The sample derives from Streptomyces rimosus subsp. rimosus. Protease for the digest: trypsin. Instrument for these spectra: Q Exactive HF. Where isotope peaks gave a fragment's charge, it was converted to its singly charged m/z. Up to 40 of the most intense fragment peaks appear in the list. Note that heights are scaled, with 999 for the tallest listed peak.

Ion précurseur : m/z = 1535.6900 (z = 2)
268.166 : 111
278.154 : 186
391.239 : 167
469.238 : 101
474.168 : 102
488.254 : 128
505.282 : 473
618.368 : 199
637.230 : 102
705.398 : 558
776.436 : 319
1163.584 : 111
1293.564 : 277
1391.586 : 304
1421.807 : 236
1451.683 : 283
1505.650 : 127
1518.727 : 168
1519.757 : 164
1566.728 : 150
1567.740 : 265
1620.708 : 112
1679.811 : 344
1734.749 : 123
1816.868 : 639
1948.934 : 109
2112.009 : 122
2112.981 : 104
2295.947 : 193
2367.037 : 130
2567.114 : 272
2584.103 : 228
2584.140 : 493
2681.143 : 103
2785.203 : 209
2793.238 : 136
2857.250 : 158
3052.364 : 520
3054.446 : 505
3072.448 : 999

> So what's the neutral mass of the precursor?
The expression (m/z − 1.00728) × 2 evaluates to 3069.365 Da.

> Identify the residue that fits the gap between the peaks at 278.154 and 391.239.
Delta = 113.085; match: leucine or isoleucine (L/I) (residue mass 113.084).

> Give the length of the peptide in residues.
Residue count: 27.

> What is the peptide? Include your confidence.
ITASNPC[Carbamidomethyl]SEYMHLDNSSC[Carbamidomethyl]NLASLNLMK
Posterior probability: 99%

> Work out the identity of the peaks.
| m/z | ion |
|---|---|
| 278.15 | y2 |
| 391.24 | y3 |
| 505.28 | y4 |
| 618.37 | y5 |
| 705.40 | y6 |
| 776.44 | y7 |
| 1163.58 | y10 |
| 1566.73 | y14 |
| 1679.81 | y15 |
| 1816.87 | y16 |
| 2584.14 | y22 |
| 2785.20 | y24 |
| 1391.59 | b12 |
| 2793.24 | b25 |
| 488.25 | y4-NH3 |
| 2567.11 | y22-NH3 |
| 2681.14 | y23-NH3 |
| 268.17 | b3-H2O |
| 469.24 | b5-H2O |
| 474.17 | int. PC[Carbamidomethyl]SE |
| 637.23 | int. PC[Carbamidomethyl]SEY |
| 1567.74 | y14 isotope |